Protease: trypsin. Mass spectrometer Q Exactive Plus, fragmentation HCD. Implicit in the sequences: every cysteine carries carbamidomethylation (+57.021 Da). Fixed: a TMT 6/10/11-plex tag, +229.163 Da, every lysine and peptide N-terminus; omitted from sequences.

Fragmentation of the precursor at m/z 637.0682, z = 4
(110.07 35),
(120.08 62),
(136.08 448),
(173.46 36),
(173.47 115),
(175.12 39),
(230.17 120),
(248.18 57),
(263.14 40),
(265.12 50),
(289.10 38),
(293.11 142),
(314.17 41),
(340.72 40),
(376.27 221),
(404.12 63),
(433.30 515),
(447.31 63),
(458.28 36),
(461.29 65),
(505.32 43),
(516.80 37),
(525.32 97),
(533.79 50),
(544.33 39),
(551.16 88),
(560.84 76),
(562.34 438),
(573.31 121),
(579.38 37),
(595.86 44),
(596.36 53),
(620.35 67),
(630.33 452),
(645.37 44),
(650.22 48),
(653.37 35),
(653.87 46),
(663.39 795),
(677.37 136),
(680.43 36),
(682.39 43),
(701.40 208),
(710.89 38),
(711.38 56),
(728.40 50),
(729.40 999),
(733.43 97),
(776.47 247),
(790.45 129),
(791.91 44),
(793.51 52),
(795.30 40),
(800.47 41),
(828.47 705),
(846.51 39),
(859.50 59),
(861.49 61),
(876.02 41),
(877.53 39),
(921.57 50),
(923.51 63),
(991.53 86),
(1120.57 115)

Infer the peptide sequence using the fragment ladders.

Charge 4+ and m/z 637.0682 put the neutral mass of the precursor at 2544.244 Da.

y series | from C-terminus | start H2O + H+ (19.018):
y1 376.27: +357.25 = K(+229.16)
y2 433.30: +57.03 = G
y3 562.34: +129.04 = E
y4 663.39: +101.05 = T
y5 776.47: +113.08 = L/I
y6 923.51: +147.04 = M(+15.99)
Subtract the last y ion from the whole peptide (MH+): 1621.74 = residues not identified by this step

Beginning at a proton (1.007), read the b ions from the N-terminus:
b2 458.28: +457.27 = perhaps D + L/I, or E + V, or M + P, after taking off the terminal +229.16 (order unknown)
b3 573.31: +115.03 = D
b4 630.33: +57.02 = G
b5 729.40: +99.07 = V
b6 828.47: +99.07 = V
b7 991.53: +163.06 = Y
b8 1120.57: +129.04 = E

Given the precursor mass, the b ion at 1120.57 and the y ion at 923.51 break bonds that are 502.18 apart: residues not identified by this step

Sequence with mass gaps: <457.27>DGVVYE<502.18>M(+15.99)LTEGK. L is written for L/I.

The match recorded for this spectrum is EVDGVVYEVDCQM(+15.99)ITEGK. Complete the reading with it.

Gap 457.27 -> (+229.16)-EV (457.274)
Gap 502.18 -> VDC(+57.02)Q (502.185)
Peptide mass: 2544.249 Da (calculated).

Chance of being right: 99%
Ions assigned: y1 = 376.27 | y2 = 433.30 | y3 = 562.34 | y4 = 663.39 | y5 = 776.47 | y6 = 923.51 | b2 = 458.28 | b3 = 573.31 | b4 = 630.33 | b5 = 729.40 | b6 = 828.47 | b7 = 991.53 | b8 = 1120.57 | y3-H2O = 544.33 | y4-H2O = 645.37 | y6-CH4SO = 859.50 | b5-H2O = 711.38 | a5 = 701.40 | a6 = 800.47 | internal VY = 263.14 | internal YE-CO = 265.12 | internal CQ = 289.10 | internal YE = 293.11 | internal DCQ = 404.12 | internal DCQM(+15.99) = 551.16 | imm(Y) = 136.08 | tag ion = 230.17